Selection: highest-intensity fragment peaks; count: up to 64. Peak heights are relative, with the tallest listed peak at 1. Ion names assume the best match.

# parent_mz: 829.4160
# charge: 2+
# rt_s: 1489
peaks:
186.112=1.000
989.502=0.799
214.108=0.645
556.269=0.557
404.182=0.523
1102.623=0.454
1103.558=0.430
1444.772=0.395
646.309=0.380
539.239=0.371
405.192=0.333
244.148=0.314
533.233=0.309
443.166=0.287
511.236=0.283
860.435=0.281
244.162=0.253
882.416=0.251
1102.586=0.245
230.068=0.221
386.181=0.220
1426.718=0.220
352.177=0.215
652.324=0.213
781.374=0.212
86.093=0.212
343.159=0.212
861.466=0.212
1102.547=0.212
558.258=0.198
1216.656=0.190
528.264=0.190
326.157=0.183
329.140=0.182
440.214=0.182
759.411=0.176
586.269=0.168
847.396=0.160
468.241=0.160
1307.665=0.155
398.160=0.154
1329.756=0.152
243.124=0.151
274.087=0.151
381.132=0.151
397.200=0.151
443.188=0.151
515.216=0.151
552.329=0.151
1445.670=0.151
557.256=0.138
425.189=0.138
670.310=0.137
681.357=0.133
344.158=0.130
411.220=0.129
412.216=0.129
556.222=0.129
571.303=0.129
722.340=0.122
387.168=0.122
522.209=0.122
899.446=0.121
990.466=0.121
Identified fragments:
y2: 244.162
y4: 533.233
y6: 759.411
y8: 989.502
y9: 1102.586
b3: 329.140
b4: 443.188
b5: 556.269
b8: 899.446
y3-NH3: 387.168
y12-H2O: 1426.718
b5-NH3: 539.239
b6-NH3: 652.324
b7-NH3: 781.374
b8-NH3: 882.416
internal DNL: 343.159
Interpretation: (cam)-GVDNLLETLLEC(cam)PK (prob. 70%)

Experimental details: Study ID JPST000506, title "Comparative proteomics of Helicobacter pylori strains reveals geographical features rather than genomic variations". Recorded for this sample: organism: Helicobacter pylori. Peptides were generated by digestion with trypsin.